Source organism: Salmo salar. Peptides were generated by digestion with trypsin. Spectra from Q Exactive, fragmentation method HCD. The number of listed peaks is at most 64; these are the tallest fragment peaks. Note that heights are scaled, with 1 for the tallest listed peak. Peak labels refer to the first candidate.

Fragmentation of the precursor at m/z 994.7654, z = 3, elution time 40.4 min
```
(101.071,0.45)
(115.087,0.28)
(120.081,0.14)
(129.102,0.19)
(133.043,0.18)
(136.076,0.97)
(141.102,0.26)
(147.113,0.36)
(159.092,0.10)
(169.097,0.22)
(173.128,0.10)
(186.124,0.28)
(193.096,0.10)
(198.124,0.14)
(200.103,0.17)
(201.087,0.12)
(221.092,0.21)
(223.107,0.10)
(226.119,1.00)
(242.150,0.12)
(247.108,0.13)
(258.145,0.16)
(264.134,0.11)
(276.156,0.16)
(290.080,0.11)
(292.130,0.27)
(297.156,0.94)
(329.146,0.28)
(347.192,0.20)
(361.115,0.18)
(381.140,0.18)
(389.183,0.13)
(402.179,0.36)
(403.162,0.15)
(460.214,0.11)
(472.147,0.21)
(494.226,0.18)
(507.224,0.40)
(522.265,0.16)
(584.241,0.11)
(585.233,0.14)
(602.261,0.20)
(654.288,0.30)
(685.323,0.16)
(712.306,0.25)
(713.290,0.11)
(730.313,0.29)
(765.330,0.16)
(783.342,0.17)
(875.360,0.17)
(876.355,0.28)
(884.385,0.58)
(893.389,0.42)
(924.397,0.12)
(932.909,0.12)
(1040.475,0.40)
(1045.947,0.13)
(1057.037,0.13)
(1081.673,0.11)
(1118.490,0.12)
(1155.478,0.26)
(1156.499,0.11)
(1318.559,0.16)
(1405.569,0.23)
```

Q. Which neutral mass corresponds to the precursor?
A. Evaluating 3 × (m/z − 1.00728) gives 2981.274 Da.

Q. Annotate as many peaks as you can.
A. 101.071: a1; 120.081: immonium F; 129.102: y1-H2O; 133.043: immonium C(cam); 136.076: immonium Y; 141.102: internal PA-CO; 147.113: y1; 169.097: internal PA; 198.124: internal PQ-CO; 200.103: b2; 201.087: internal AE; 226.119: internal PQ; 242.150: internal LQ; 258.145: y2-H2O; 264.134: internal QY-CO; 276.156: y2; 290.080: internal EC[Carbamidomethyl]; 292.130: internal QY; 297.156: internal QPA; 329.146: b3; 347.192: y3; 361.115: internal AEC[Carbamidomethyl]; 389.183: internal QYP; 402.179: internal C[Carbamidomethyl]LQ; 403.162: internal EC[Carbamidomethyl]L; 472.147: b4-NH3; 507.224: y4; 522.265: internal PQPAQ; 584.241: b5-H2O; 585.233: b5-NH3; 602.261: b5; 654.288: y5; 712.306: b6-H2O; 713.290: b6-NH3; 730.313: b6; 765.330: y6-H2O; 783.342: y6; 875.360: b7-H2O; 876.355: b7-NH3; 884.385: y7; 893.389: b7; 924.397: y16-NH3++; 932.909: y16++; 1040.475: y9; 1118.490: b9; 1318.559: y11

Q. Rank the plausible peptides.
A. QAEC[Carbamidomethyl]LQYPQPAQYSYDGVTEFC[Carbamidomethyl]AEK (prob. 0.99)